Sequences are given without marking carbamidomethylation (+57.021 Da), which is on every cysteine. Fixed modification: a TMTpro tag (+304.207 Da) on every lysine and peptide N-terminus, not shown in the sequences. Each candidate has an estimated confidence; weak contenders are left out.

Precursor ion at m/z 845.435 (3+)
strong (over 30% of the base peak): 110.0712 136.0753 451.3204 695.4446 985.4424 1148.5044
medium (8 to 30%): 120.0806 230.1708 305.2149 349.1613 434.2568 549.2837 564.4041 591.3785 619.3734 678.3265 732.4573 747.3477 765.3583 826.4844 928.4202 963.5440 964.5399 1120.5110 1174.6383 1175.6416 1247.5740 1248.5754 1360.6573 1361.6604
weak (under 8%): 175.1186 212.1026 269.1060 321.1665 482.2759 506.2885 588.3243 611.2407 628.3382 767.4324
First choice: EDESYGYVLPNHMMLK
Confidence in the match: 99%
Mods: only the fixed ones | Calculated mass: 2533.2842 Da | Bonds covered: 14 of 15 | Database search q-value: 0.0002 | Source protein: Exosome complex component 10 (EXOSC10, Q01780) | Residues the ladder does not order: P10-N11
Labelled peaks: 110.0712 = H immonium | 136.0753 = Y immonium | 212.1026 = PN internal | 269.1060 = HM internal | 305.2149 = tag ion | 349.1613 = PNH internal | 434.2568 = b1 | 451.3204 = y1 | 482.2759 = y5^2+ | 549.2837 = b2 | 564.4041 = y2 | 611.2407 = PNHMM internal | 678.3265 = b3 | 695.4446 = y3 | 747.3477 = b4-H2O | 765.3583 = b4 | 826.4844 = y4 | 928.4202 = b5 | 963.5440 = y5 | 964.5399 = y5 13C | 985.4424 = b6 | 1120.5110 = a7 | 1148.5044 = b7 | 1174.6383 = y7 | 1175.6416 = y7 13C | 1247.5740 = b8 | 1248.5754 = b8 13C | 1360.6573 = b9 | 1361.6604 = b9 13C

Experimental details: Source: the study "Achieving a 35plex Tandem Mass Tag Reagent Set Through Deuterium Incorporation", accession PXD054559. The origin of the sample is Homo sapiens. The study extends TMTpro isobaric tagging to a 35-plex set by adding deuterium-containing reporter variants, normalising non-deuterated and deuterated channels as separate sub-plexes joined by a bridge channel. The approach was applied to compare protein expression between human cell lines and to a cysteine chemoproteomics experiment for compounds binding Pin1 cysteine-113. Sample conditions: material: cells. Peptides were produced with trypsin as the protease. Tandem mass spectra were obtained by HCD.